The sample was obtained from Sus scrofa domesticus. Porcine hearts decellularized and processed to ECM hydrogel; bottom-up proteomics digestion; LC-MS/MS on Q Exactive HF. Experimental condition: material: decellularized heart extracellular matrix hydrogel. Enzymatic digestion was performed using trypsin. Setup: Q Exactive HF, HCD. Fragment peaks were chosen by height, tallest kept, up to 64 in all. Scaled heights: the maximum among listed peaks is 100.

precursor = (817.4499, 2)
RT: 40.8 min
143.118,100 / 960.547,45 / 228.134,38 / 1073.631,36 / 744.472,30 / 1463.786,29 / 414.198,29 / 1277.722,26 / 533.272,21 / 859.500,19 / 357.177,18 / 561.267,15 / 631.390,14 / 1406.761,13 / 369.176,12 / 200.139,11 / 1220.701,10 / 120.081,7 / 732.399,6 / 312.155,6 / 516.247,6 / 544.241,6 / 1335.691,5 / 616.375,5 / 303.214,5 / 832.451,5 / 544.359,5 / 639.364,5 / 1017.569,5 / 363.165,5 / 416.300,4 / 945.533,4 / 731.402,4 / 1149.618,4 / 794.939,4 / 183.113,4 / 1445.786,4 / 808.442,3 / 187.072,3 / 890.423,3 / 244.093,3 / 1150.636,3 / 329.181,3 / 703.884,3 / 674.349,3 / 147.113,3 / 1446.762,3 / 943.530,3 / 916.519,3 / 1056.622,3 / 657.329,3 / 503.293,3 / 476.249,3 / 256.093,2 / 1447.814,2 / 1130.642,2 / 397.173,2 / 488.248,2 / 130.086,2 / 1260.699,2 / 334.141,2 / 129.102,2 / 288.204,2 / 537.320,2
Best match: [+57.0215]-IGEGFLTDLSQLRK [60%]
Identified fragments: 120.081 is Imm-F | 129.102 is y1-H2O | 130.086 is y1-NH3 | 143.118 is a1 | 147.113 is y1 | 187.072 is int GE | 200.139 is a2 | 228.134 is b2 | 244.093 is int GEG | 303.214 is y2 | 329.181 is a3 | 334.141 is int EGF | 357.177 is b3 | 414.198 is b4 | 416.300 is y3 | 533.272 is a5 | 537.320 is y9++ | 544.359 is y4 | 561.267 is b5 | 631.390 is y5 | 639.364 is y11++ | 674.349 is b6 | 703.884 is y12++ | 732.399 is y13++ | 744.472 is y6 | 808.442 is precursor-H2O++ | 859.500 is y7 | 890.423 is b8 | 960.547 is y8 | 1073.631 is y9 | 1220.701 is y10 | 1260.699 is y11-NH3 | 1277.722 is y11 | 1406.761 is y12 | 1445.786 is y13-H2O | 1446.762 is y13-NH3 | 1463.786 is y13